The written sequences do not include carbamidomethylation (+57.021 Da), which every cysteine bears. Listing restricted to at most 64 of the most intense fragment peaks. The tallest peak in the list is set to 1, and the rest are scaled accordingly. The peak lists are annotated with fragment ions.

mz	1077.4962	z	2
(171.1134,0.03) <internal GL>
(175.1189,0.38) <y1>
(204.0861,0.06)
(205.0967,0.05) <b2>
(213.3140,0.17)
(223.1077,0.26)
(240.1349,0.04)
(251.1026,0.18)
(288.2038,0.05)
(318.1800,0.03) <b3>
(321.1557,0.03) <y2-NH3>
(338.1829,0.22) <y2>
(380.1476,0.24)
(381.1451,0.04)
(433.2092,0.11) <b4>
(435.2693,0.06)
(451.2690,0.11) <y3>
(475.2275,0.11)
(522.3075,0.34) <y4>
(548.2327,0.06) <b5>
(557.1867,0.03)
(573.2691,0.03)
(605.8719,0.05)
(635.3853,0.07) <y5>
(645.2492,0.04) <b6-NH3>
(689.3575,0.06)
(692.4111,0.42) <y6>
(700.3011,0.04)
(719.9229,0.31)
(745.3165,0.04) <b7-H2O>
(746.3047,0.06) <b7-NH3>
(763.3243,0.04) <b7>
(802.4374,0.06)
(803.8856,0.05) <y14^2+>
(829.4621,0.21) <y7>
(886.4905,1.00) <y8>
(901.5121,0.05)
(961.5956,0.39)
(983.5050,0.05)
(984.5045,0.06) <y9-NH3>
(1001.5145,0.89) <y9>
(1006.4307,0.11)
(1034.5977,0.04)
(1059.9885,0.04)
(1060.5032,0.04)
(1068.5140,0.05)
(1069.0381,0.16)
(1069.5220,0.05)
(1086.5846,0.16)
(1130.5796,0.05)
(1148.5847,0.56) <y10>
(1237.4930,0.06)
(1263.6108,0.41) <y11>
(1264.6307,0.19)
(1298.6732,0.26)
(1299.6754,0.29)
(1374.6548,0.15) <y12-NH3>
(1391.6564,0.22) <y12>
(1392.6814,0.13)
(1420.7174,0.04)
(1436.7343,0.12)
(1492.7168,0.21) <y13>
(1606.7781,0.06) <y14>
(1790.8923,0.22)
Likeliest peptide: FGLDDNTQDFN[Deamidated]GHGIALYR
Reliability: 99%
Formula: C95H136N26O32
Monoisotopic mass: 2152.9814 Da
Precursor mass error: -1.6 ppm
Backbone bonds with an ion: 17 of 18
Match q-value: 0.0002
From protein: Rab GDP dissociation inhibitor (DPMN_121140, A0A9D4GSZ6)
Location: 175-193
Protein's organism: Dreissena polymorpha

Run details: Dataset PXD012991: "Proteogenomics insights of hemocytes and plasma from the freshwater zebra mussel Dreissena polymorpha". Sample organism: Dreissena polymorpha. Digestion enzyme: trypsin. Recorded on Q Exactive.